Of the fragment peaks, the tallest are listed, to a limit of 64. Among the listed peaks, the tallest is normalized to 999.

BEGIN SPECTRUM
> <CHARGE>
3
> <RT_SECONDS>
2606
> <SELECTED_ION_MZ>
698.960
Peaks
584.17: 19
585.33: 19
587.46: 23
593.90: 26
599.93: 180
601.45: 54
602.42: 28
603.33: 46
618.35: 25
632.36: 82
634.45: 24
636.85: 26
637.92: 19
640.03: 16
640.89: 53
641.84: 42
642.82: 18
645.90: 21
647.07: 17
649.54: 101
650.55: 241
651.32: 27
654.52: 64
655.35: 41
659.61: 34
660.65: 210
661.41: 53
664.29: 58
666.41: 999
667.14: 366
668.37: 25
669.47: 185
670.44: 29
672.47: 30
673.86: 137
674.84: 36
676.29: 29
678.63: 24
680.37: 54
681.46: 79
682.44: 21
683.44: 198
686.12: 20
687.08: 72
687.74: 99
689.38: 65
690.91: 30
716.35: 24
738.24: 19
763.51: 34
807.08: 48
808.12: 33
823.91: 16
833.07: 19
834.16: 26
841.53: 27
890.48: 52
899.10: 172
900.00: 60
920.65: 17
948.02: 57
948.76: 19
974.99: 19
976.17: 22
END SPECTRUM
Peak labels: 603.33 (y6); 716.35 (y7 +L); 650.55 (b18(3+)); 899.10 (y17-H3PO4(2+)); 666.41 (parent-H3PO4(3+))
Peptide candidates: {"AEDS(ph)SEGHEEEVLGGRGEK": 0.75, "AEDSS(ph)EGHEEEVLGGRGEK": 0.20}
Protein's organism: Mus musculus

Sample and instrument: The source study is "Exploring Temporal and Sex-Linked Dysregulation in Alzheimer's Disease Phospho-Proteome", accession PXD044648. The analysed material came from Mus musculus. Sample conditions: material: hippocampus; time: 9 months of age; extract: TiO2-enriched phosphopeptides. Protease used: trypsin. The measurements used LTQ Orbitrap Elite as the mass spectrometer and CID for fragmentation. Fragments were measured at unit resolution, so match them within 0.5 m/z.